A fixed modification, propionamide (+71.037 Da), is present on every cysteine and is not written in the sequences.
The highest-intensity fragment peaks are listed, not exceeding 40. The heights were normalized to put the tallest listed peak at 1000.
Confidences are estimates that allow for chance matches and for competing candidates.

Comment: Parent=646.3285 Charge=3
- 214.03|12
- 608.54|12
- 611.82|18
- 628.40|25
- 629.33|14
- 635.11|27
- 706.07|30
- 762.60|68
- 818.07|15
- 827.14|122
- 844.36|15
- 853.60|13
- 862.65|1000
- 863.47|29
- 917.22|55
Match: NVAELENLVWDHLQEK (probable, 90%)
Elemental formula: C86H133N23O28; Monoisotopic mass: 1935.9690 Da; Backbone bonds with an ion: 4 of 15; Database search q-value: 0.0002; Measured neutral mass: 1935.964 Da; Residues the ladder does not order: N1-V2, E6-K16
Explained peaks:
* 214.03 = b_2
* 628.40 = a_6
* 706.07 = y_11 2+
* 762.60 = y_12 2+
* 827.14 = y_13 2+
* 862.65 = y_14 2+

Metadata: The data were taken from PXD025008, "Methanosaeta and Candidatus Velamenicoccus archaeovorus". Sample conditions: run type: fraction series; organism: Methanosaeta and Candidatus Velamenicoccus archaeovorus (enrichment culture); material: cells; medium: methanogenic medium with limonene as carbon source; extract: 10 000 S pellet (10kS cells); fraction: gel slice 02. The digesting enzyme was trypsin. The peptide ions were fragmented by CID; the mass spectrometer was LTQ Orbitrap Velos. Fragment masses are of low resolution, good to about 0.5 m/z.